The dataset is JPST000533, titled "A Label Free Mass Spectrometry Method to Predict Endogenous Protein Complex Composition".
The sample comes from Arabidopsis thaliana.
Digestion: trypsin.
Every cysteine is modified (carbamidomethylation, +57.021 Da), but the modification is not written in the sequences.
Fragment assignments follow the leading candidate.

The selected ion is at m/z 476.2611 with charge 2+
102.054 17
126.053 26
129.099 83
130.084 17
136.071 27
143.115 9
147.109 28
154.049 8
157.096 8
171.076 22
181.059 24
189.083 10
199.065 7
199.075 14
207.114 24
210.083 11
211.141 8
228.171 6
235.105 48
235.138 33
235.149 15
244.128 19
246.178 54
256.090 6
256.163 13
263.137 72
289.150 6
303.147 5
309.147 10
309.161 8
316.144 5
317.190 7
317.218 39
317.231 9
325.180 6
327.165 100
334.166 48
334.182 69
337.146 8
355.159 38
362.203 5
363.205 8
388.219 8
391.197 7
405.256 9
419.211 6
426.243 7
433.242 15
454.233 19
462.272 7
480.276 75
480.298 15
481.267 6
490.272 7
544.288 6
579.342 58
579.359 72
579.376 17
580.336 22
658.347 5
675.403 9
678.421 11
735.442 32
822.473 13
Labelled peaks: {"y2 +VK": 246.178, "y3 +A": 317.218, "y4 +Y": 480.276, "y5 +V": 579.342, "y6 +V": 678.421, "y7 +G": 735.442, "y8 +S": 822.473, "y1-NH3": 130.084, "y2-H2O": 228.171, "y4-H2O": 462.272, "b2-H2O": 199.075, "b3-H2O": 256.090, "b4-H2O": 355.159, "b5-H2O": 454.233, "a1": 102.054, "int(SGV)": 244.128, "int(GVV)": 256.163, "int(VVYA)": 433.242}
Best match: ESGVVYAVK (99%)
Modifications: none; Molecular formula: C43H70N10O14; Error: +0.4 ppm; Share of listed intensity explained: 32%; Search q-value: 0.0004; Source protein: Dihydroorotase, mitochondrial (PYR4, O04904); Residues: 122-130; Species: Arabidopsis thaliana